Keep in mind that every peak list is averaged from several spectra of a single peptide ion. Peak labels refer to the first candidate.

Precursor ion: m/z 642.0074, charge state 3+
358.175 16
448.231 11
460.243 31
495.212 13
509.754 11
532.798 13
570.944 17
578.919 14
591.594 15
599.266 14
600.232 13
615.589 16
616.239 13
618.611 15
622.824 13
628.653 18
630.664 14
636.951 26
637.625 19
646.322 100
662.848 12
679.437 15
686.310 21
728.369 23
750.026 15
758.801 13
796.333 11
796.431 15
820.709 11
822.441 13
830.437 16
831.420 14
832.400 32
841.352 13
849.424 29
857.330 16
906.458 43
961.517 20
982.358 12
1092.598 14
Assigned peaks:
- 460.24: y(4)
- 646.32: y(5)
- 662.85: y(11)-NH3²⁺
- 832.40: y(6)
- 961.52: b(9)-H2O
- 1092.60: b(10)
Assignment: INELLHTSALWWLN[+0.9840]GR
How sure: 0.60

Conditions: Organism of origin: Zea mays. The experiment used CID for fragmentation.